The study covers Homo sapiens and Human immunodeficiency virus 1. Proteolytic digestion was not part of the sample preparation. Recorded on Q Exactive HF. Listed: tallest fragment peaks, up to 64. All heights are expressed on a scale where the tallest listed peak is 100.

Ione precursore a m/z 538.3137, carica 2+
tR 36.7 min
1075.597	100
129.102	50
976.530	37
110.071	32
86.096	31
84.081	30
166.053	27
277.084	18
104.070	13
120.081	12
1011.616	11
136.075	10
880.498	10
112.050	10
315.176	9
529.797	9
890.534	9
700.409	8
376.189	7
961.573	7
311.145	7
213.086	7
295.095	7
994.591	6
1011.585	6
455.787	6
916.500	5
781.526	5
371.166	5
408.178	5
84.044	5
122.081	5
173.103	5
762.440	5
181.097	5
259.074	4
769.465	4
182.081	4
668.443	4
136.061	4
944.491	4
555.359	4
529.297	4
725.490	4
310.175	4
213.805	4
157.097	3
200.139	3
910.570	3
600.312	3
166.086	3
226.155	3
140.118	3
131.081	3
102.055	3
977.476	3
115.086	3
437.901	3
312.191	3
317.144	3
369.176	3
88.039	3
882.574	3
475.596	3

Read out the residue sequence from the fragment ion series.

The precursor's neutral mass is 1074.613 Da, given m/z 538.3137 and charge 2+.

From the C-terminus, the y series, with water plus one proton (19.018) as its origin:
y1 166.053: +147.035 = M(+15.99)
y2 295.095: +129.042 = E
y3 408.178: +113.083 = L/I
y? 762.440: +354.262 = a stretch of undetermined residues
y? 890.534: +128.094 = K
y? 961.573: +71.039 = A
Going from the last y ion to the whole peptide (MH+): 114.05 = N

b ions: N-terminus first, starting mass one proton (1.007):
b? 555.359: +554.352 = a stretch of undetermined residues
b? 668.443: +113.084 = L/I
b? 781.526: +113.083 = L/I
b? 910.570: +129.044 = E
Interval from the last b ion to the full peptide (MH+ less H2O): 147.04 = M(+15.99)

Between the cleavages of b 555.359 and y 762.440, by the precursor mass: 241.17 = a mass that would fit K + L/I

That gives NAK[241.17 Da]LLEM(+15.99); these steps do not settle the rest. L stands for leucine or isoleucine, which have the same mass.

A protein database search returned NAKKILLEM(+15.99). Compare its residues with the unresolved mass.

241.17: KI, 241.179 by calculation
Total: 1074.611 Da calculated, 1074.613 Da from the precursor.

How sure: 99%
Explained peaks:
mz,ion
84.044,immonium E-H2O
84.081,immonium K-NH3
86.096,immonium L/I
102.055,immonium E
166.053,y1
277.084,y2-H2O
295.095,y2
408.178,y3
455.787,b8++
529.797,prec-NH3++
555.359,b5
668.443,b6
762.440,y6
781.526,b7
882.574,a8
890.534,y7
910.570,b8
961.573,y8